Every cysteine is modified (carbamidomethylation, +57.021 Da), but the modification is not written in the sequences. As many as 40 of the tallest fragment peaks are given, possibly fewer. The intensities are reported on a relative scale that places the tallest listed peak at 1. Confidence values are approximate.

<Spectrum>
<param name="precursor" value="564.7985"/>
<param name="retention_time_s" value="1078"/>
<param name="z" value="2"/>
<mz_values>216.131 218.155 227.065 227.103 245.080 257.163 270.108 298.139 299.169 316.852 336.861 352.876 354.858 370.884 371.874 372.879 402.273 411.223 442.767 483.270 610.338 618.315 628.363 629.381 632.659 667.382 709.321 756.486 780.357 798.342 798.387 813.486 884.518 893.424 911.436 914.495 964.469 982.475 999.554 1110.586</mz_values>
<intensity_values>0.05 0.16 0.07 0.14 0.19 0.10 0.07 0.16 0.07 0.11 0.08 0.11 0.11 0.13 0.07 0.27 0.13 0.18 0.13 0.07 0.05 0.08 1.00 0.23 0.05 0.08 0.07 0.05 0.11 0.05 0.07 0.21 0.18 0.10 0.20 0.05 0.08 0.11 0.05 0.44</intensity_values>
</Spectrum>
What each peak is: {"y4": 402.273, "y6": 628.363, "y8": 813.486, "y9": 884.518, "y9++": 442.767, "y10": 999.554, "b2": 245.080, "b9": 911.436, "b10": 982.475, "b2-H2O": 227.065, "b7-H2O": 709.321, "b8-H2O": 780.357, "b9-H2O": 893.424, "b10-H2O": 964.469, "internal-PE": 227.103, "internal-AGK": 257.163, "internal-PEA": 298.139, "internal-PEAL": 411.223}
Assignment: EDAGKPEALAK (0.99)
PTMs: none
Chemical formula: C48H81N13O18
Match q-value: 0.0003

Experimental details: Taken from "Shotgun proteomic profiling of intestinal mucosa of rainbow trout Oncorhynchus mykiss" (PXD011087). This one is from Oncorhynchus mykiss. Sample conditions: material: posterior intestinal mucosa; treatment: mock exposure (sterile tryptic soya broth); time: 3 days post exposure; extract: FASP tryptic digest. Protease used: trypsin. Run on TripleTOF 5600.